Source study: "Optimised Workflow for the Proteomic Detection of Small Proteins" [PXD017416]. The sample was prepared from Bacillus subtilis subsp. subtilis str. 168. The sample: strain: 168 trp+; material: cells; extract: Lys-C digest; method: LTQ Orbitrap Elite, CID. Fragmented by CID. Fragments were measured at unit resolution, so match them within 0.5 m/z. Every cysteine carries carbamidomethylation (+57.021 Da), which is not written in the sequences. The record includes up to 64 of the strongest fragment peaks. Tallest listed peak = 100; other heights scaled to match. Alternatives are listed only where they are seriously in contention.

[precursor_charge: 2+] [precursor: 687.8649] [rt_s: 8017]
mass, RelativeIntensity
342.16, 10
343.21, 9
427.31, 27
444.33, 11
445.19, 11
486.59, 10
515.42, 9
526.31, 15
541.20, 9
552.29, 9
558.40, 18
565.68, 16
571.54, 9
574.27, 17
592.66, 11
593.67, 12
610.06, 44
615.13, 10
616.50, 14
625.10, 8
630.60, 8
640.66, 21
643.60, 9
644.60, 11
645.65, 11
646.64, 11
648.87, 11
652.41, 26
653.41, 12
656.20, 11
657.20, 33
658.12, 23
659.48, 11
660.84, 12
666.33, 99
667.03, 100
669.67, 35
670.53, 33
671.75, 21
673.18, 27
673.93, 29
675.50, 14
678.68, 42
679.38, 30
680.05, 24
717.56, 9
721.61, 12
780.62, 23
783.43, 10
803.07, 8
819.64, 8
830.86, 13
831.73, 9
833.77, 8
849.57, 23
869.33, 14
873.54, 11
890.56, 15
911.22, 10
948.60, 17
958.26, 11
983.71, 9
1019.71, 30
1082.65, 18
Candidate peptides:
1. [+43.0058]-IAQAVQEMWKK [0.55]
2. [+43.0058]-LAQAVQEMWKK [0.30]
These differ only by I and L, which have the same mass.
Annotation, assuming the first:
427.31 → b4
444.33 → y3-NH3
526.31 → b5
610.06 → y10++
678.68 → prec-H2O++
721.61 → y5
783.43 → b7
849.57 → y6
948.60 → y7
1019.71 → y8
1082.65 → b9-H2O